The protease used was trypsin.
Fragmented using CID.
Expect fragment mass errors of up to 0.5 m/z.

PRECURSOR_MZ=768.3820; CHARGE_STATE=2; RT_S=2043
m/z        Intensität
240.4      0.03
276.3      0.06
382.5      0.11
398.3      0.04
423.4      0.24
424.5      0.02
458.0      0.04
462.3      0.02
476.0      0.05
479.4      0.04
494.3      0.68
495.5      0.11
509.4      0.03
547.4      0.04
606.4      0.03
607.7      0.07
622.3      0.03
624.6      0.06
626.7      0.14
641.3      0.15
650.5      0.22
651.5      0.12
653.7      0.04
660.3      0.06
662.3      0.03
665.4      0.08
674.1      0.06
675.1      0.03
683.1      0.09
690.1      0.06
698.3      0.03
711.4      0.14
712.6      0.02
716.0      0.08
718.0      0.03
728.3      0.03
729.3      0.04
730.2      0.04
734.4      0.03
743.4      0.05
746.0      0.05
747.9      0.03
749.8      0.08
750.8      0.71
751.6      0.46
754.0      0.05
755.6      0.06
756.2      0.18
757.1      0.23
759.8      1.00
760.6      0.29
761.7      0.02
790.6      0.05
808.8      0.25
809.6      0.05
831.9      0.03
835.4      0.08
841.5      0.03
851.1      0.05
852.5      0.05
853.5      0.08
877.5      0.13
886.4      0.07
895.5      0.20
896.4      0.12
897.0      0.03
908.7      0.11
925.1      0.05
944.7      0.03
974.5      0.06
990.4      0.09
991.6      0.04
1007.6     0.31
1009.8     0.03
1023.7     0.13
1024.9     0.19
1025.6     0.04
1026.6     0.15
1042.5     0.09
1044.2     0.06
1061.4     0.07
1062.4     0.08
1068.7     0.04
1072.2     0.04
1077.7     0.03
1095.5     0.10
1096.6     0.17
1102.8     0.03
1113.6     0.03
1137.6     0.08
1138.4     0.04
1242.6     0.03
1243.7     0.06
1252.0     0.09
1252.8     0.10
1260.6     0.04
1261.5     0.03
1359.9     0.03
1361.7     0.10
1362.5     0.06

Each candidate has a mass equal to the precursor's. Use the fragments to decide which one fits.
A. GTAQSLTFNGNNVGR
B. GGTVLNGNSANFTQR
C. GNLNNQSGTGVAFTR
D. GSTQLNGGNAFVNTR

Option C: GNLNNQSGTGVAFTR. b and y ions matched in the spectrum: 4 for A, 3 for B, 19 for C and 3 for D.

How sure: high, 99%
Peak labels: 276.3 y2, 423.4 y3, 494.3 y4, 650.5 y6, 808.8 y8, 895.5 y9, 1023.7 y10, 1137.6 y11, 1252.0 y12, 626.7 y12++, 683.1 y13++, 641.3 b6, 728.3 b7, 886.4 b9, 1042.5 b11, 1113.6 b12, 1260.6 b13, 1361.7 b14, 734.4 y7-NH3, 790.6 y8-H2O, 877.5 y9-H2O, 711.4 b7-NH3, 1025.6 b11-NH3, 1096.6 b12-NH3, 1243.7 b13-NH3, 759.8 precursor-H2O++, 424.5 y3 isotope, 651.5 y6 isotope, 712.6 b7-NH3 isotope, 809.6 y8 isotope, 896.4 y9 isotope, 1138.4 y11 isotope, 1261.5 b13 isotope